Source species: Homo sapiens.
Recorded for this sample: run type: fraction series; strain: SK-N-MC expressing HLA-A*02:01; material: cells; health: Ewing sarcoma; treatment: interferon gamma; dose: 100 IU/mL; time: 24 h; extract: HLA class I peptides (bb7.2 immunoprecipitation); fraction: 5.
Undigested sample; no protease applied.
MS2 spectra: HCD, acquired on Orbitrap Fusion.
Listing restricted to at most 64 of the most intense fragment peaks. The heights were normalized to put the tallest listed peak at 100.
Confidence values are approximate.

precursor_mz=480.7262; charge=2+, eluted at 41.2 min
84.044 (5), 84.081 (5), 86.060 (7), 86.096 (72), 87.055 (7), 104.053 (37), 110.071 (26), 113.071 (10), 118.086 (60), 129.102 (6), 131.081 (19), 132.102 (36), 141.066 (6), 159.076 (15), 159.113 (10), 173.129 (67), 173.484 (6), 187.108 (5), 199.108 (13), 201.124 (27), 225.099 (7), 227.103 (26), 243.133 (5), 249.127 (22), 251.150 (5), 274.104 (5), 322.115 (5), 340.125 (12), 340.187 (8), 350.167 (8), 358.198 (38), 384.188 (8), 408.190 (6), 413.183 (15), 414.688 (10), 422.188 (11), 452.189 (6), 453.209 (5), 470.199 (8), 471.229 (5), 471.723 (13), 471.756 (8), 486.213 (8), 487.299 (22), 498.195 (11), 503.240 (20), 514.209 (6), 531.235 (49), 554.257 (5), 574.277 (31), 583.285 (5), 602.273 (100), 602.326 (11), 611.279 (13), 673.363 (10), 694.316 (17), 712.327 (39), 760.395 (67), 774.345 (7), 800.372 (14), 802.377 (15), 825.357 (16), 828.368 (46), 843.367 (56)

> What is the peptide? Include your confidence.
GTDSHITMV
Estimated confidence: 99%

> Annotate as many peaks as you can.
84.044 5 ?
84.081 5 ?
86.060 7 ?
86.096 72 Imm-L/I
87.055 7 ?
104.053 37 Imm-M
110.071 26 Imm-H
113.071 10 ?
118.086 60 y1
129.102 6 ?
131.081 19 a2
132.102 36 ?
141.066 6 b2-H2O
159.076 15 b2
159.113 10 ?
173.129 67 ?
173.484 6 ?
187.108 5 ?
199.108 13 ?
201.124 27 ?
225.099 7 ?
227.103 26 ?
243.133 5 ?
249.127 22 y2
251.150 5 ?
274.104 5 b3
322.115 5 int. DSH-H2O
340.125 12 int. DSH
340.187 8 ?
350.167 8 ?
358.198 38 ?
384.188 8 ?
408.190 6 ?
413.183 15 b8-H2O++
414.688 10 ?
422.188 11 b8++
452.189 6 ?
453.209 5 int. DSHI
470.199 8 a5
471.229 5 ?
471.723 13 precursor-H2O++
471.756 8 ?
486.213 8 ?
487.299 22 ?
498.195 11 b5
503.240 20 ?
514.209 6 ?
531.235 49 ?
554.257 5 ?
574.277 31 ?
583.285 5 a6
602.273 100 ?
602.326 11 ?
611.279 13 b6
673.363 10 ?
694.316 17 b7-H2O
712.327 39 b7
760.395 67 ?
774.345 7 ?
800.372 14 ?
802.377 15 y7
825.357 16 b8-H2O
828.368 46 ?
843.367 56 b8
Likely interfering peptide: RMGGEAPEL (2+), giving 132.102: y1, 358.198: y3, 531.235: b5, 602.273: b6, 828.368: b8